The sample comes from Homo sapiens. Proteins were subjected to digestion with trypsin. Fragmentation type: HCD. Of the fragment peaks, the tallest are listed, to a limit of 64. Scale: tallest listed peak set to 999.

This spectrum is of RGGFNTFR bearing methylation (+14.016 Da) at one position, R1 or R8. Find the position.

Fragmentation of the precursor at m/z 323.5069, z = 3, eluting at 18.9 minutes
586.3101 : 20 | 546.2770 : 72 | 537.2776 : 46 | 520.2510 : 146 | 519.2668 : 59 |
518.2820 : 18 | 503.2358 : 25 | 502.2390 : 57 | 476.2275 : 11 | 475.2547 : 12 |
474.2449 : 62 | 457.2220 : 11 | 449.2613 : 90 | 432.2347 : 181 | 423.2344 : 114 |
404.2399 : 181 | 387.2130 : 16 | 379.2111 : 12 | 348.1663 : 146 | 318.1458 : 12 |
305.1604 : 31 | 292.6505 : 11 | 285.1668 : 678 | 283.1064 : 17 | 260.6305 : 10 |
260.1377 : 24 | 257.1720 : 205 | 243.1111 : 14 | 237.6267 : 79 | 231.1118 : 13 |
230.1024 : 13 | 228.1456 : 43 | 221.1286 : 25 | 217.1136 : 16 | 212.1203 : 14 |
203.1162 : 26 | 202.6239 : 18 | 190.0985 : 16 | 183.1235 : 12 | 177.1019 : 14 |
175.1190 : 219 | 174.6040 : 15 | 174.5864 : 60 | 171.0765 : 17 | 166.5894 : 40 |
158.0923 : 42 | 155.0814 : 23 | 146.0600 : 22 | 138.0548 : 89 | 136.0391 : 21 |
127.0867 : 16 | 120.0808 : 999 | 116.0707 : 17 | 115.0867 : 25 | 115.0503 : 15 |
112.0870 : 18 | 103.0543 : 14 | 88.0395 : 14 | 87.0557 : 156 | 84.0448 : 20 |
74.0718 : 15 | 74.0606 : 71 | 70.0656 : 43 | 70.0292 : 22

What is seen for y1 at 175.1190, b3 at 285.1668 and b4 at 432.2347 fits R1 and does not fit R8. The location is R1: R[+14.0157]GGFNTFR.

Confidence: 0.98
Matched peaks: 120.0808 = imm F; 285.1668 = b3; 175.1190 = y1; 257.1720 = a3; 404.2399 = a4; 432.2347 = b4; 87.0557 = imm N; 520.2510 = y4-NH3; 423.2344 = y3; 546.2770 = b5; 74.0606 = imm T; 519.2668 = y4-H2O; 537.2776 = y4; 228.1456 = b2; 158.0923 = y1-NH3; 305.1604 = y2-NH3; 203.1162 = y3-H2O++; 260.1377 = y4-H2O++; 518.2820 = a5; 112.0870 = imm R-NH3; 115.0503 = internal-GG; 212.1203 = y3++; 260.6305 = y4-NH3++